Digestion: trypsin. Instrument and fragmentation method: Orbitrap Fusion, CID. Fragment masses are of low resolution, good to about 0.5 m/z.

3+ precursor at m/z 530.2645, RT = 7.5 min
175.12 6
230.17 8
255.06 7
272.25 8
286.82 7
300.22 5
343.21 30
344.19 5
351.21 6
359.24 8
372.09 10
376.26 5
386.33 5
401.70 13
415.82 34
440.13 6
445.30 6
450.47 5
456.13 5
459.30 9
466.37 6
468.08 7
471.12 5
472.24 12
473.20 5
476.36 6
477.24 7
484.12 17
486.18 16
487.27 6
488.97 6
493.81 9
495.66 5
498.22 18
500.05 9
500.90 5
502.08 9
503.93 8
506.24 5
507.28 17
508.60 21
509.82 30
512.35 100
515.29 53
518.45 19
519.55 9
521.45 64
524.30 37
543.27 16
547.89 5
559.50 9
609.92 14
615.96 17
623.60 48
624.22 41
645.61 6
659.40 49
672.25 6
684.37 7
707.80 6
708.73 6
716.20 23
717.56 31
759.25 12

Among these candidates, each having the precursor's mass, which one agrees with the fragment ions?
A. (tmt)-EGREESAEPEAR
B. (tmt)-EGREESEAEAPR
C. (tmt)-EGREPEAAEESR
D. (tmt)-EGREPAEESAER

The answer is B, (tmt)-EGREESEAEAPR.

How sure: almost certain, 99%
Ions assigned: 175.12 y1, 272.25 y2 or y5(2+), 343.21 y3, 351.21 b4(2+), 359.24 b1, 415.82 b5(2+), 459.30 b6(2+), 472.24 y4, 473.20 y4 isotope, 543.27 y5, 559.50 b8(2+), 615.96 y11(2+), 623.60 b9(2+), 659.40 b10(2+), 672.25 y6, 684.37 b4-17, 707.80 b11(2+), 759.25 y7